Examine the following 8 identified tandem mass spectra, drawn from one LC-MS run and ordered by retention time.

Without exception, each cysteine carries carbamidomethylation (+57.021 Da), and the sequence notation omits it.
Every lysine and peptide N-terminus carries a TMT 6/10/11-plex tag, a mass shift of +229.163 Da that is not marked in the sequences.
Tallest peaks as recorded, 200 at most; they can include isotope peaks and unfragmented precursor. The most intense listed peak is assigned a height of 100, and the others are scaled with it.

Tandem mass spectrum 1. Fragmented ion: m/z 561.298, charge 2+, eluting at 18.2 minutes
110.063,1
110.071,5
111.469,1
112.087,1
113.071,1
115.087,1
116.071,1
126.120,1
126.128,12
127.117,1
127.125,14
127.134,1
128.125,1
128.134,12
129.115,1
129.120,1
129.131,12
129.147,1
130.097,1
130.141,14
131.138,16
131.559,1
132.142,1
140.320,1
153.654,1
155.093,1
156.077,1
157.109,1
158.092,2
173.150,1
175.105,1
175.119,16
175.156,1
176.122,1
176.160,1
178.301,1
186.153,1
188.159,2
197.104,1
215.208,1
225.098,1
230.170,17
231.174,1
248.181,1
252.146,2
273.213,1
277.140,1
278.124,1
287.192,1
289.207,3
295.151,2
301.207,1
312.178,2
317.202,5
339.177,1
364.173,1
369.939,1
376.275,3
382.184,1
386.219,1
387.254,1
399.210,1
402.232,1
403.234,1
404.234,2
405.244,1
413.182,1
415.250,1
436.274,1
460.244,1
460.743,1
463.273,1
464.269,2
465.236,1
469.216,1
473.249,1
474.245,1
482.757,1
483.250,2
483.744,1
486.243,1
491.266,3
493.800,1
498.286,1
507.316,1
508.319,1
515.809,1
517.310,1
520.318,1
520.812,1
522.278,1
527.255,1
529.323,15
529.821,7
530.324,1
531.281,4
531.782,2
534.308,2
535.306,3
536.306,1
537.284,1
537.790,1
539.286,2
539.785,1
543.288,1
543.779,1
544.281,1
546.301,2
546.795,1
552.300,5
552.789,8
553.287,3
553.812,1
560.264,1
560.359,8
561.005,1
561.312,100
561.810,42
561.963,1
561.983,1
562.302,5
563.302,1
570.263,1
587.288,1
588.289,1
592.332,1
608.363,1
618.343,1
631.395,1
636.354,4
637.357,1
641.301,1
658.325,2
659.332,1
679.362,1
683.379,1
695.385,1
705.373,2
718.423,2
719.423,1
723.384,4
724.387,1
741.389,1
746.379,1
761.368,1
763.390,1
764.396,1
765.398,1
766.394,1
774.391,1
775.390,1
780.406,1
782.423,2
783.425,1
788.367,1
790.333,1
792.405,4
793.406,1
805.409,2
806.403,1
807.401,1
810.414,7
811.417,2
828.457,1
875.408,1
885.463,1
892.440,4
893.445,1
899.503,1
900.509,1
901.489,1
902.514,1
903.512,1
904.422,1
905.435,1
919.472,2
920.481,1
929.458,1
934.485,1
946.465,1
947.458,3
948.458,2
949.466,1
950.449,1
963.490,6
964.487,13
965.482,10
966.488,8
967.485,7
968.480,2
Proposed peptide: SFATSSHR (prob. 0.99)
Labelled peaks: 175.119 y1+, 312.178 y2+, 399.210 y3+, 486.243 y4+, 587.288 y5+, 658.325 y6+, 317.202 b1+, 464.269 b2+, 535.306 b3+, 636.354 b4+, 723.384 b5+, 810.414 b6+, 474.245 b7++, 157.109 y1-H2O+, 158.092 y1-NH3+, 295.151 y2-NH3+, 382.184 y3-NH3+, 469.216 y4-NH3+, 570.263 y5-NH3+, 641.301 y6-NH3+, 788.367 y7-NH3+, 618.343 b4-H2O+, 705.373 b5-H2O+, 792.405 b6-H2O+, 929.458 b7-H2O+, 465.236 b7-H2O++, 289.207 a1+, 436.274 a2+, 507.316 a3+, 608.363 a4+, 782.423 a6+, 552.300 p-H2O++, 552.789 p-NH3++, 197.104 internal SH-CO, 225.098 internal SH, 110.071 Imm-H, 112.087 Imm-R-NH3, 129.115 Imm-R, 230.170 whole tag, 126.120 tag reporter, 126.128 tag reporter, 127.125 tag reporter, 127.134 tag reporter, 128.125 tag reporter, 128.134 tag reporter, 129.131 tag reporter, 130.141 tag reporter, 131.138 tag reporter, 132.142 tag reporter M+1, 176.122 y1+ M+1, 231.174 whole tag M+1, 536.306 b3+ M+1, 553.287 p-NH3++ M+1, 588.289 y5+ M+1, 637.357 b4+ M+1, 659.332 y6+ M+1, 724.387 b5+ M+1, 783.425 a6+ M+1, 793.406 b6-H2O+ M+1, 811.417 b6+ M+1

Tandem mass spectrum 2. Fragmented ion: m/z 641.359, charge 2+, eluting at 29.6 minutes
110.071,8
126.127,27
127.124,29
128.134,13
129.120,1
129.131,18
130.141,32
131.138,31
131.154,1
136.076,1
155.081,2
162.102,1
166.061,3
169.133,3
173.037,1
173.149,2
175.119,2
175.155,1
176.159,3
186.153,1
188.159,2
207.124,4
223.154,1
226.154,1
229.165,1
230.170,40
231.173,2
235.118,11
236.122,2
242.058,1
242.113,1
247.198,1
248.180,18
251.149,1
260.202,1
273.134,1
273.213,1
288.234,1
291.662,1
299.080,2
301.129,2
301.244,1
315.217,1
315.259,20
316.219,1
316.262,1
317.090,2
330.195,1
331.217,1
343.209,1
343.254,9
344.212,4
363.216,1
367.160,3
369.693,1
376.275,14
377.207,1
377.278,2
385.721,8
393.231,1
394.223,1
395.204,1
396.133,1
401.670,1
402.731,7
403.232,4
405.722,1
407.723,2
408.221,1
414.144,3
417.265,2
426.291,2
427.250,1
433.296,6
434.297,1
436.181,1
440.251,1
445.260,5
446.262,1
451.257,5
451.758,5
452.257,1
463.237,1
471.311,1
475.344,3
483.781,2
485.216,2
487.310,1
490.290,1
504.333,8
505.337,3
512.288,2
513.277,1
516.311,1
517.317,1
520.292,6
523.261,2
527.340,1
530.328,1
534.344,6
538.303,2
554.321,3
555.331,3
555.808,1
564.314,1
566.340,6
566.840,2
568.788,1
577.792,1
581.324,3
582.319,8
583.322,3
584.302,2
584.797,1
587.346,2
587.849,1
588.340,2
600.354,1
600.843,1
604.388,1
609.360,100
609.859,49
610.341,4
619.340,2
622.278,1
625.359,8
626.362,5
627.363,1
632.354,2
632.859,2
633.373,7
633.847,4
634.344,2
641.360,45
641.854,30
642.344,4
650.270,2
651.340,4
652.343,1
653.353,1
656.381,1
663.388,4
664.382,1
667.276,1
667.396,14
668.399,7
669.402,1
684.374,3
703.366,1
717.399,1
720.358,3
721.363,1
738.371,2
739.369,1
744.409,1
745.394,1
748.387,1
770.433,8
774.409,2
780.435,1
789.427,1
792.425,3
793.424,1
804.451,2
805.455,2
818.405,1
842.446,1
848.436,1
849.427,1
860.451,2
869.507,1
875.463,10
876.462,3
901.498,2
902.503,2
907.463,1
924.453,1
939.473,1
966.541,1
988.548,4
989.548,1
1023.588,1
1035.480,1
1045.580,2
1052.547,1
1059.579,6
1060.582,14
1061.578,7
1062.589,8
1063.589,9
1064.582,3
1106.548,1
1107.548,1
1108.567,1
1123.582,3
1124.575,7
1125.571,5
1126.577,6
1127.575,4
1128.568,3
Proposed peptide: IM(ox)EETGK (prob. 0.90)
Labelled peaks: 376.275 y1+, 433.296 y2+, 534.344 y3+, 663.388 y4+, 792.425 y5+, 939.473 y6+, 343.254 b1+, 490.290 b2+, 849.427 b5+, 517.317 y3-NH3+, 875.463 y6-CH4SO+, 426.291 b2-CH4SO+, 555.331 b3-CH4SO+, 684.374 b4-CH4SO+, 842.446 b6-CH4SO+, 315.259 a1+, 609.360 p-CH4SO++, 632.354 p-H2O++, 641.360 p++, 230.170 whole tag, 126.127 tag reporter, 127.124 tag reporter, 128.134 tag reporter, 129.131 tag reporter, 130.141 tag reporter, 131.138 tag reporter, 231.173 whole tag M+1, 316.262 a1+ M+1, 377.278 y1+ M+1, 434.297 y2+ M+1, 609.859 p-CH4SO++ M+1, 632.859 p-H2O++ M+1, 793.424 y5+ M+1, 876.462 y6-CH4SO+ M+1

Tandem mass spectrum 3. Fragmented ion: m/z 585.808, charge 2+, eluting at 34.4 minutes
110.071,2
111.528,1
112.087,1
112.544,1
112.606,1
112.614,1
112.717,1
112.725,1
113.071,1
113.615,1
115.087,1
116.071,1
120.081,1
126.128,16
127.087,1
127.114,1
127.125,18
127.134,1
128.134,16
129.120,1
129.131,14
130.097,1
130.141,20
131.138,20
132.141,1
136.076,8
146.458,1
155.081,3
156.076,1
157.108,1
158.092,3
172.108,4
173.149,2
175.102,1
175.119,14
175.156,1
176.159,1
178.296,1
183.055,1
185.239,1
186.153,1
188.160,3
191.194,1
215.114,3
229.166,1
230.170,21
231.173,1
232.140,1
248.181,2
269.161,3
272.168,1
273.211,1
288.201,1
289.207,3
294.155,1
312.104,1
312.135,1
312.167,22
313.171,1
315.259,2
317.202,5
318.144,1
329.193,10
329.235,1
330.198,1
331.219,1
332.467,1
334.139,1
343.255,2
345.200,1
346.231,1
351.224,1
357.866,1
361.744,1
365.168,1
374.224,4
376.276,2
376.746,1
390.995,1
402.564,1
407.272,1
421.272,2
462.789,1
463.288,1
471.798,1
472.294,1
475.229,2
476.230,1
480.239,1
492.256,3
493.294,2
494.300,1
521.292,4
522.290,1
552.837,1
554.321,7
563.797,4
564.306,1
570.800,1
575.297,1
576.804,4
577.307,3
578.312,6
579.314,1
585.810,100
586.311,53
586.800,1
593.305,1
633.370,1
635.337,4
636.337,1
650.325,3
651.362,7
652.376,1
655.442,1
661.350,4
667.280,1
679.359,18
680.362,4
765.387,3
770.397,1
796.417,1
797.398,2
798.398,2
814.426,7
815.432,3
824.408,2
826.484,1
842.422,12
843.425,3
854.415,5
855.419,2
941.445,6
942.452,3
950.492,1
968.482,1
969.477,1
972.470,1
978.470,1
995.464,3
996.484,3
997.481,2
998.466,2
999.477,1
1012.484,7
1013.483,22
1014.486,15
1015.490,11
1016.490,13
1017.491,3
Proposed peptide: SGFGTYPGR (prob. 0.99)
Labelled peaks: 175.119 y1+, 232.140 y2+, 329.193 y3+, 492.256 y4+, 593.305 y5+, 650.325 y6+, 797.398 y7+, 854.415 y8+, 317.202 b1+, 374.224 b2+, 521.292 b3+, 578.312 b4+, 679.359 b5+, 842.422 b6+, 157.108 y1-H2O+, 158.092 y1-NH3+, 215.114 y2-NH3+, 312.167 y3-NH3+, 475.229 y4-NH3+, 575.297 y5-H2O+, 661.350 b5-H2O+, 824.408 b6-H2O+, 289.207 a1+, 346.231 a2+, 493.294 a3+, 651.362 a5+, 814.426 a6+, 576.804 p-H2O++, 585.810 p++, 127.087 internal PG-CO, 155.081 internal PG, 318.144 internal YPG, 112.087 Imm-R-NH3, 120.081 Imm-F, 136.076 Imm-Y, 230.170 whole tag, 126.128 tag reporter, 127.125 tag reporter, 127.134 tag reporter, 128.134 tag reporter, 129.131 tag reporter, 130.141 tag reporter, 131.138 tag reporter, 132.141 tag reporter M+1, 231.173 whole tag M+1, 313.171 y3-NH3+ M+1, 330.198 y3+ M+1, 476.230 y4-NH3+ M+1, 494.300 a3+ M+1, 522.290 b3+ M+1, 577.307 p-H2O++ M+1, 579.314 b4+ M+1, 586.311 p++ M+1, 680.362 b5+ M+1, 815.432 a6+ M+1, 843.425 b6+ M+1, 855.419 y8+ M+1

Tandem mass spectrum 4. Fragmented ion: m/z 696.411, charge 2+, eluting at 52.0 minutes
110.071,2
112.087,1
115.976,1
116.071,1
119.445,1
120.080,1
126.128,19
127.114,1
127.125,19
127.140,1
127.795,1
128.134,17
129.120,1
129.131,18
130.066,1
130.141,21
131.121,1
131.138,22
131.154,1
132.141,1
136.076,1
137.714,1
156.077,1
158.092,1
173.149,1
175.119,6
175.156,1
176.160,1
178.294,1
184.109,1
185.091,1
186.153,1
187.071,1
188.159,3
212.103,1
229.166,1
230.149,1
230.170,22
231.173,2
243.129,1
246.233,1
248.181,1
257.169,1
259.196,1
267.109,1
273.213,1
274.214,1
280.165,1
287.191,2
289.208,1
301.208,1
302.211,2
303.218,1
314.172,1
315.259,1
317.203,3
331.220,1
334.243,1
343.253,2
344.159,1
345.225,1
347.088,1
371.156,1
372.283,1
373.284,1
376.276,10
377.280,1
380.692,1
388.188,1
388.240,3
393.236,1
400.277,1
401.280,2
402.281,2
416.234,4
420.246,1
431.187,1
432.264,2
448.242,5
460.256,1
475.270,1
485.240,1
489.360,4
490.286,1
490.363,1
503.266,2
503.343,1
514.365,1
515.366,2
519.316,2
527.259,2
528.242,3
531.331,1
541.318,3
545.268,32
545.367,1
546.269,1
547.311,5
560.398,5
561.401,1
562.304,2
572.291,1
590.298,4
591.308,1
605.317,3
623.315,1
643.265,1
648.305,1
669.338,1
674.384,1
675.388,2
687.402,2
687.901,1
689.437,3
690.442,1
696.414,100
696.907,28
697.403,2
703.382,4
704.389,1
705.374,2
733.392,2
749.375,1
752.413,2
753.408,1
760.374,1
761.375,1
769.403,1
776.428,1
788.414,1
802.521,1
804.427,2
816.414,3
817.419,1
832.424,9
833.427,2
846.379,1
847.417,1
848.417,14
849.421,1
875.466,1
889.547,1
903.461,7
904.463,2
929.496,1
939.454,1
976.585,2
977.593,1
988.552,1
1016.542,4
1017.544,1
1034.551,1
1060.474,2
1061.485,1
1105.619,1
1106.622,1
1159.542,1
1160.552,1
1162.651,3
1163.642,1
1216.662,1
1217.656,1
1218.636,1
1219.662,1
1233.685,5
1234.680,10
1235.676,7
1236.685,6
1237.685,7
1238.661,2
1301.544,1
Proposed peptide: GESSLEALK (prob. 0.99)
Labelled peaks: 376.276 y1+, 489.360 y2+, 560.398 y3+, 689.437 y4+, 345.225 y4++, 802.521 y5+, 889.547 y6+, 976.585 y7+, 1105.619 y8+, 287.191 b1+, 416.234 b2+, 503.266 b3+, 590.298 b4+, 703.382 b5+, 832.424 b6+, 903.461 b7+, 1016.542 b8+, 572.291 b4-H2O+, 259.196 a1+, 388.240 a2+, 475.270 a3+, 562.304 a4+, 675.388 a5+, 804.427 a6+, 875.466 a7+, 988.552 a8+, 687.402 p-H2O++, 696.414 p++, 314.172 internal LEA, 230.170 whole tag, 126.128 tag reporter, 127.125 tag reporter, 127.140 tag reporter, 128.134 tag reporter, 129.131 tag reporter, 130.141 tag reporter, 131.138 tag reporter, 132.141 tag reporter M+1, 231.173 whole tag M+1, 377.280 y1+ M+1, 490.363 y2+ M+1, 561.401 y3+ M+1, 687.901 p-H2O++ M+1, 690.442 y4+ M+1, 704.389 b5+ M+1, 833.427 b6+ M+1, 904.463 b7+ M+1, 977.593 y7+ M+1, 1017.544 b8+ M+1, 1106.622 y8+ M+1

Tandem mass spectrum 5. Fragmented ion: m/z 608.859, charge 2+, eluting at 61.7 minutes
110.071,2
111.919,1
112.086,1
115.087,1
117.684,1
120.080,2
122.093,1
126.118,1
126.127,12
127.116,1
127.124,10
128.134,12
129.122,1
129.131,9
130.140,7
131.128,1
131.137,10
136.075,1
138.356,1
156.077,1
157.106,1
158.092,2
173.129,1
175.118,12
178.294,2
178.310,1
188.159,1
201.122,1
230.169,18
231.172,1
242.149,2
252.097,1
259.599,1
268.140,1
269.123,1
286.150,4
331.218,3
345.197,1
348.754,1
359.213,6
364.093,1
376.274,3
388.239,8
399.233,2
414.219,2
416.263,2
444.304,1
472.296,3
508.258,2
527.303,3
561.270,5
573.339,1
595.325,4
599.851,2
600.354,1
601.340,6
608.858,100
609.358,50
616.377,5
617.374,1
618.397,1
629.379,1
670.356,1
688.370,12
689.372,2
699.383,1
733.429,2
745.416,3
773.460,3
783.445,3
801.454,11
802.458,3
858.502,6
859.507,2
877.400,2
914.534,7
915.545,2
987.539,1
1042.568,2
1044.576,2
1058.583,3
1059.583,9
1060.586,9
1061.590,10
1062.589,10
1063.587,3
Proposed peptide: ELESILQR (prob. 0.99)
Labelled peaks: 175.118 y1+, 416.263 y3+, 616.377 y5+, 745.416 y6+, 858.502 y7+, 359.213 b1+, 472.296 b2+, 601.340 b3+, 688.370 b4+, 801.454 b5+, 914.534 b6+, 157.106 y1-H2O+, 158.092 y1-NH3+, 286.150 y2-NH3+, 399.233 y3-NH3+, 670.356 b4-H2O+, 783.445 b5-H2O+, 331.218 a1+, 444.304 a2+, 573.339 a3+, 773.460 a5+, 599.851 p-H2O++, 608.858 p++, 173.129 internal SI-CO, 201.122 internal SI, 242.149 internal LQ, 112.086 Imm-R-NH3, 230.169 whole tag, 126.118 tag reporter, 126.127 tag reporter, 127.124 tag reporter, 128.134 tag reporter, 129.131 tag reporter, 130.140 tag reporter, 131.137 tag reporter, 231.172 whole tag M+1, 600.354 p-H2O++ M+1, 609.358 p++ M+1, 617.374 y5+ M+1, 689.372 b4+ M+1, 802.458 b5+ M+1, 859.507 y7+ M+1, 915.545 b6+ M+1

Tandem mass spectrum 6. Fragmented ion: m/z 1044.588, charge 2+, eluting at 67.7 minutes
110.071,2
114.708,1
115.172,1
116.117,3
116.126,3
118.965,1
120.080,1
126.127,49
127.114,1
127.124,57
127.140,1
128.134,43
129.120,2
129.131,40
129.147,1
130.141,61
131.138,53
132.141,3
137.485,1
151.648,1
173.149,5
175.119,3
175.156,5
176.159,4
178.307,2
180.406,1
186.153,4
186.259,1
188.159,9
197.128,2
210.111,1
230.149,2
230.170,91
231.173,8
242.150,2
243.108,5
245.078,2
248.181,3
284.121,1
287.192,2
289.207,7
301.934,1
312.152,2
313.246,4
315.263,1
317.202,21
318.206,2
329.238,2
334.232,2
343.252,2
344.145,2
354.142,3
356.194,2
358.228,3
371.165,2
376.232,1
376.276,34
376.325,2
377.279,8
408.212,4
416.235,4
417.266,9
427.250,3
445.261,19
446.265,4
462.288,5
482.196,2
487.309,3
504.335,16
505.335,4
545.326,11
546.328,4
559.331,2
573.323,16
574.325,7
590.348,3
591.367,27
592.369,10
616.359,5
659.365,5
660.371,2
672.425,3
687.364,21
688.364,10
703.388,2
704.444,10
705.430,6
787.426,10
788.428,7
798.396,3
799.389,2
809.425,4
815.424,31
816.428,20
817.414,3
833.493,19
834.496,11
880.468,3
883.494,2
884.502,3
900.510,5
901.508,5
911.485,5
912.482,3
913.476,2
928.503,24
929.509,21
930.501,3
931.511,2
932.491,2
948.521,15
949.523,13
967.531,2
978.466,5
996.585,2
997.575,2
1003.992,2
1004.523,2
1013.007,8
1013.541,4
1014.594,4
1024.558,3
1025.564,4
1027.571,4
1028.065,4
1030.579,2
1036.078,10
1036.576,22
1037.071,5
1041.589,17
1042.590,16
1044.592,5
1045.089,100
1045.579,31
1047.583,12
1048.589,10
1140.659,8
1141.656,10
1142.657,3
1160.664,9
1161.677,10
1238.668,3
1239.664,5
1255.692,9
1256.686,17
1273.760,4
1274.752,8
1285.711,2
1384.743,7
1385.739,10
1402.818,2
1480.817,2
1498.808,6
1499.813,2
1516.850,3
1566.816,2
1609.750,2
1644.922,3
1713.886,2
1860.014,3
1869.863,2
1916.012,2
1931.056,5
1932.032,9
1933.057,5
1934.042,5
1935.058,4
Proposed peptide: SQQNQLLVDELSQK (prob. 0.99)
Labelled peaks: 376.276 y1+, 504.335 y2+, 591.367 y3+, 704.444 y4+, 833.493 y5+, 948.521 y6+, 1047.583 y7+, 1160.664 y8+, 1273.760 y9+, 317.202 b1+, 445.261 b2+, 573.323 b3+, 687.364 b4+, 815.424 b5+, 928.503 b6+, 1041.589 b7+, 1140.659 b8+, 1255.692 b9+, 487.309 y2-NH3+, 427.250 b2-H2O+, 798.396 b5-NH3+, 911.485 b6-NH3+, 1024.558 b7-NH3+, 1238.668 b9-NH3+, 289.207 a1+, 417.266 a2+, 545.326 a3+, 659.365 a4+, 787.426 a5+, 900.510 a6+, 1036.078 p-NH3++, 1044.592 p++, 242.150 internal QL, 243.108 internal QN, 245.078 internal DE, 344.145 internal VDE, 356.194 internal NQL, 371.165 internal QQN, 230.170 whole tag, 126.127 tag reporter, 127.124 tag reporter, 127.140 tag reporter, 128.134 tag reporter, 129.131 tag reporter, 130.141 tag reporter, 131.138 tag reporter, 132.141 tag reporter M+1, 231.173 whole tag M+1, 318.206 b1+ M+1, 377.279 y1+ M+1, 446.265 b2+ M+1, 505.335 y2+ M+1, 546.328 a3+ M+1, 574.325 b3+ M+1, 592.369 y3+ M+1, 660.371 a4+ M+1, 688.364 b4+ M+1, 788.428 a5+ M+1, 816.428 b5+ M+1, 834.496 y5+ M+1, 901.508 a6+ M+1, 912.482 b6-NH3+ M+1, 929.509 b6+ M+1, 949.523 y6+ M+1, 1025.564 b7-NH3+ M+1, 1036.576 p-NH3++ M+1, 1037.071 p-NH3++ M+2, 1042.590 b7+ M+1, 1048.589 y7+ M+1, 1141.656 b8+ M+1, 1142.657 b8+ M+2, 1161.677 y8+ M+1

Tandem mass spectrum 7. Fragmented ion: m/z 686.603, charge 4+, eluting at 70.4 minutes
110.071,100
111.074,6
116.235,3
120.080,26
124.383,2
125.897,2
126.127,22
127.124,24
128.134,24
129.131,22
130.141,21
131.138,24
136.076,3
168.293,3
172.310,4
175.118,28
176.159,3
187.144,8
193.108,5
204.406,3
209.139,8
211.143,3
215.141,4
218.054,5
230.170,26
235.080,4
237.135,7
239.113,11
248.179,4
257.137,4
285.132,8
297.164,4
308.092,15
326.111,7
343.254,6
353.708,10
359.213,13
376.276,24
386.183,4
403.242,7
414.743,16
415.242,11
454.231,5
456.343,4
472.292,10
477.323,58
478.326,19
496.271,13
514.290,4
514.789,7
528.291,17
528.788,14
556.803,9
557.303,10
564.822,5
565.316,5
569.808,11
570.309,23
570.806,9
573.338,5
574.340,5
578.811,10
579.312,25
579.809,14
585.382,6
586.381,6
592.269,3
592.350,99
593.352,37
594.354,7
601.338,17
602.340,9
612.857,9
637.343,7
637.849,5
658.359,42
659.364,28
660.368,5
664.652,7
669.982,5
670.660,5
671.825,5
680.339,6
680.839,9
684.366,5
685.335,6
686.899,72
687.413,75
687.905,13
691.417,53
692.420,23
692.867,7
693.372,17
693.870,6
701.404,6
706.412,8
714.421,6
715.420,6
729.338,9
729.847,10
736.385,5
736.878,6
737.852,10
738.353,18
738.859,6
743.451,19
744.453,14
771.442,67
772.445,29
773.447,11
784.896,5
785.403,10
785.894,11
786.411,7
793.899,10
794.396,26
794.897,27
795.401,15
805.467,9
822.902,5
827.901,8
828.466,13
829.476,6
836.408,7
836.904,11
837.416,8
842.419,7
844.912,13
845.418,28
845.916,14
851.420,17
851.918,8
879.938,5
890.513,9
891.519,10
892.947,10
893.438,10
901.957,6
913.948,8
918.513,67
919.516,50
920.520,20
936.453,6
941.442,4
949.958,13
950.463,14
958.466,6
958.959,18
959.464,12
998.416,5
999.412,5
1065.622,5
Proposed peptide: ELEGLFHTIDSDNTNHVDTK (prob. 0.99)
Labelled peaks: 376.276 y1+, 477.323 y2+, 592.350 y3+, 691.417 y4+, 828.466 y5+, 414.743 y5++, 579.312 y8++, 680.339 y10++, 737.852 y11++, 794.396 y12++, 844.912 y13++, 359.213 b1+, 472.292 b2+, 601.338 b3+, 658.359 b4+, 771.442 b5+, 918.513 b6+, 528.291 b7++, 578.811 b8++, 692.867 b10++, 736.385 b11++, 793.899 b12++, 958.466 b15++, 574.340 y3-H2O+, 570.309 y8-H2O++, 671.825 y10-NH3++, 729.338 y11-NH3++, 836.408 y13-NH3++, 569.808 b8-H2O++, 784.896 b12-H2O++, 949.958 b15-NH3++, 573.338 a3+, 743.451 a5+, 890.513 a6+, 187.144 internal TI-CO, 209.139 internal HV-CO, 215.141 internal TI, 237.135 internal HV, 239.113 internal HT, 257.137 internal FH-CO, 285.132 internal FH, 386.183 internal FHT, 110.071 Imm-H, 120.080 Imm-F, 230.170 whole tag, 126.127 tag reporter, 127.124 tag reporter, 128.134 tag reporter, 129.131 tag reporter, 130.141 tag reporter, 131.138 tag reporter, 111.074 Imm-H M+1, 415.242 y5++ M+1, 478.326 y2+ M+1, 528.788 b7++ M+1, 570.806 y8-H2O++ M+1, 579.809 y8++ M+1, 593.352 y3+ M+1, 594.354 y3+ M+2, 602.340 b3+ M+1, 659.364 b4+ M+1, 660.368 b4+ M+2, 680.839 y10++ M+1, 692.420 y4+ M+1, 729.847 y11-NH3++ M+1, 738.353 y11++ M+1, 738.859 y11++ M+2, 744.453 a5+ M+1, 772.445 b5+ M+1, 773.447 b5+ M+2, 785.403 b12-H2O++ M+1, 794.897 y12++ M+1, 795.401 y12++ M+2, 829.476 y5+ M+1, 836.904 y13-NH3++ M+1, 891.519 a6+ M+1, 919.516 b6+ M+1, 920.520 b6+ M+2, 950.463 b15-NH3++ M+1

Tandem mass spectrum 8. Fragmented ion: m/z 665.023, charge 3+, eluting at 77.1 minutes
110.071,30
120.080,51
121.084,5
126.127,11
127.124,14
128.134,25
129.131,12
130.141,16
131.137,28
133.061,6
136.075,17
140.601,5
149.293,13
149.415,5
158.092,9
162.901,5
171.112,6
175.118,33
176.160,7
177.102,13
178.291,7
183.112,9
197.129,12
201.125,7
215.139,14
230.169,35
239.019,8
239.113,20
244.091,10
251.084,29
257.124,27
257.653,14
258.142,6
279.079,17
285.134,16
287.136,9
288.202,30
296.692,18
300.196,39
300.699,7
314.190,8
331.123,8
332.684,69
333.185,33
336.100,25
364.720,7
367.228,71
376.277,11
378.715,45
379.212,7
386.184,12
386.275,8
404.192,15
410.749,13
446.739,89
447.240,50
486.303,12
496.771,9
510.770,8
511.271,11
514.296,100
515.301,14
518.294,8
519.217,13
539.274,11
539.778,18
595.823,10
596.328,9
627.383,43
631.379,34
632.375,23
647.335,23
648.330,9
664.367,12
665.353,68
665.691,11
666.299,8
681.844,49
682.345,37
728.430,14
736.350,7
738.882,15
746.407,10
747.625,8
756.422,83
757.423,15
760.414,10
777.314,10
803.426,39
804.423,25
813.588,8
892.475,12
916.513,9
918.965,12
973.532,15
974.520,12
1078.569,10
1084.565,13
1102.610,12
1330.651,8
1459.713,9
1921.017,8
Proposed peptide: RYDLDQGLGDLLTER (prob. 0.99)
Labelled peaks: 175.118 y1+, 518.294 y4+, 631.379 y5+, 746.407 y6+, 803.426 y7+, 916.513 y8+, 973.532 y9+, 386.275 b1+, 332.684 b3++, 892.475 b5+, 446.739 b5++, 510.770 b6++, 539.274 b7++, 595.823 b8++, 681.844 b10++, 158.092 y1-NH3+, 287.136 y2-NH3+, 1084.565 y10-NH3+, 647.335 b3-NH3+, 760.414 b4-NH3+, 136.075 Imm-Y, 230.169 whole tag, 126.127 tag reporter, 127.124 tag reporter, 128.134 tag reporter, 129.131 tag reporter, 130.141 tag reporter, 131.137 tag reporter, 333.185 b3++ M+1, 447.240 b5++ M+1, 596.328 b8++ M+1, 682.345 b10++ M+1, 804.423 y7+ M+1

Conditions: The study's record names Homo sapiens and Mus musculus. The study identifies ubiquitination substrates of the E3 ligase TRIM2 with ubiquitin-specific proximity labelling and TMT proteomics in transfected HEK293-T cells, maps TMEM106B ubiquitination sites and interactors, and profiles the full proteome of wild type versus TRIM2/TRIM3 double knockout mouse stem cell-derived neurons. Sample details: method: TMT isobaric labelling, high pH reversed-phase fractionation, nanoLC-MS/MS DDA; fraction: fraction 10. Enzyme: trypsin. Frag. method: HCD.